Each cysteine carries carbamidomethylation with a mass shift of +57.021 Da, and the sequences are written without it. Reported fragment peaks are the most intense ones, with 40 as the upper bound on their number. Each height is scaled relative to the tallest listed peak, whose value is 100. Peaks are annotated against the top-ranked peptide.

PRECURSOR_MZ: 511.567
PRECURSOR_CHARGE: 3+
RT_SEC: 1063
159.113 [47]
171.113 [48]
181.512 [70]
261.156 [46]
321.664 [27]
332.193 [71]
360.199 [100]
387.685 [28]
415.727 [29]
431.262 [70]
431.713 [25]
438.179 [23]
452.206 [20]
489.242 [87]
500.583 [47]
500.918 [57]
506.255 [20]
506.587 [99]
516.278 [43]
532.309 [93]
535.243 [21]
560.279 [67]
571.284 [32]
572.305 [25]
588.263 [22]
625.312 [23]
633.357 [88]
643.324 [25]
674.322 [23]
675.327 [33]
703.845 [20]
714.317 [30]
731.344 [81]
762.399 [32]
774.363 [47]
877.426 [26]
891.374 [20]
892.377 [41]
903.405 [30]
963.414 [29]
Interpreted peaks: [(360.20, "y4"), (489.24, "y5 +E"), (560.28, "y6 +A"), (674.32, "y7 +N"), (731.34, "y8 +G"), (891.37, "y9 +C"), (171.11, "b2 +VA"), (571.28, "b8"), (714.32, "y8-17")]
Suggested sequence: VAGGAGSAACGNAEGGAR, 90%
Chemical formula: C58H97N23O24S
Share of listed intensity explained: 28%
Bond coverage: 8 of 17
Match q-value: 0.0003
Protein: MYND-type domain-containing protein (CHLRE_02g087000v5, A0A2K3E0Z5)
Taxon: Chlamydomonas reinhardtii

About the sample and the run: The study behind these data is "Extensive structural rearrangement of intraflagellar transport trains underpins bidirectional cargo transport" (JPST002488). The origin of the sample is Chlamydomonas reinhardtii. Proteins were cut into peptides with trypsin. Tandem mass spectra were obtained on Orbitrap Eclipse.